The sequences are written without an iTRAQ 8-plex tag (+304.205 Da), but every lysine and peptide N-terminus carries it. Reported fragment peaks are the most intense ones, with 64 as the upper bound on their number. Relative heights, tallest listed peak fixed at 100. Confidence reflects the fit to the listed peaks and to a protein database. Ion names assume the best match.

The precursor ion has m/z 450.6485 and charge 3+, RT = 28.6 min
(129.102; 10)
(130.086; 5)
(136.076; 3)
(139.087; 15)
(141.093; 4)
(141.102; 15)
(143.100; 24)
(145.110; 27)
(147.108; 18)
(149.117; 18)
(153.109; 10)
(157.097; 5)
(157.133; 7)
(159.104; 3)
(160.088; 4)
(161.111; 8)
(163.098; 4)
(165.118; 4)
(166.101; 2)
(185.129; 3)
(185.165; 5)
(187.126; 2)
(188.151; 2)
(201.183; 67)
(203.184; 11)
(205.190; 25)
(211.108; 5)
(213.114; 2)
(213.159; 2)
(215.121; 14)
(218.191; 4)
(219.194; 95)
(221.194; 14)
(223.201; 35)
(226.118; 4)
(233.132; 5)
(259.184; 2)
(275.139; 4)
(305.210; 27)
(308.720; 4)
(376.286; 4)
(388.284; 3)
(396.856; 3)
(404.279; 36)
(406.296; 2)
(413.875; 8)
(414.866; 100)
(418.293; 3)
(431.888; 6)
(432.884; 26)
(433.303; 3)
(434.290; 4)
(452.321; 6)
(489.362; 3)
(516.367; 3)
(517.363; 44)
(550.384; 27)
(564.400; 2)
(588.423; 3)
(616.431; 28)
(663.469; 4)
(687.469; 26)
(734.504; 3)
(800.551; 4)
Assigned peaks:
550.384,y2
663.469,y3
734.504,y4
404.279,b1
517.363,b2
616.431,b3
687.469,b4
800.551,b5
433.303,y1-H2O
434.290,y1-NH3
376.286,a1
305.210,tag ion
Putative IDs:
#1 VLVAIVK [almost certain]
Modified residues: only the fixed ones | Chemical formula: C50[13C]14H116N14[15N]2O14 | Theoretical neutral mass: 1348.9267 Da | Explained intensity: 24% | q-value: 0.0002 | Source protein: Annexin (A0A3Q1F7L2) | Organism: Acanthochromis polyacanthus

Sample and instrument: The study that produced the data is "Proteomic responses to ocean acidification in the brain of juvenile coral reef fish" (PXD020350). The sample was prepared from Acanthochromis polyacanthus. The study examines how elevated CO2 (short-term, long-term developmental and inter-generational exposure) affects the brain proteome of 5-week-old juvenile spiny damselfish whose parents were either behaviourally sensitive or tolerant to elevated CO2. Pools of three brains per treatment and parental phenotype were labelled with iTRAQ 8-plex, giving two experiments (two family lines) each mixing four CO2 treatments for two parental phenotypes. Conditions of this sample: material: whole brain; time: juvenile, 5 weeks old; extract: protein, tryptic peptides, SCX fractionated; mixed channels: control and elevated CO2 (short-term, long-term, inter-generational) for sensitive and tolerant parental phenotypes. Cleaved with trypsin. Instrument of acquisition: Q Exactive HF.